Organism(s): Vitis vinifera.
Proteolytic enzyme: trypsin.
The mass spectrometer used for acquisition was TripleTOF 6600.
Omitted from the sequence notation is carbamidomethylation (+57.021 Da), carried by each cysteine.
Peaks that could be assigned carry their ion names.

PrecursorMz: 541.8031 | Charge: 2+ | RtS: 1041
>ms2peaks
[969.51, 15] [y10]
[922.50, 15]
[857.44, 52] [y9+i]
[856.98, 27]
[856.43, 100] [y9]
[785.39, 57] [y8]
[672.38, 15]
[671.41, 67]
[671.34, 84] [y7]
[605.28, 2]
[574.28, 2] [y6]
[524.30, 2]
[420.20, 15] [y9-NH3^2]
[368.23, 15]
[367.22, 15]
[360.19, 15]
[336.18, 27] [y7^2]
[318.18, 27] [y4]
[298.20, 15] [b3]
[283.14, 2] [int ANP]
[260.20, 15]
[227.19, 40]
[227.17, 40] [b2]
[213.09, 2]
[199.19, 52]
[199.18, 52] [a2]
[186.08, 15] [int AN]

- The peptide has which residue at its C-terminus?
  K, lysine.

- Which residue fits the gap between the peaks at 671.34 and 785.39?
  Taking the difference yields 114.05, in agreement with asparagine (N), residue mass 114.04.

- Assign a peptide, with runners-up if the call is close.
  LLANPQQGGGK
P(correct): 99%

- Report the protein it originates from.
  Phytocyanin domain-containing protein (VITISV_011905, A5AWI2), residues 94 to 104; the same sequence is also encoded elsewhere (other genes: 6).

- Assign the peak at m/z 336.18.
  You are looking at y7^2 at m/z 336.18, which corresponds to the last 7 residues (PQQGGGK), charge 2+.

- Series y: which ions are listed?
  y4, y6, y7, y8, y9 and y10.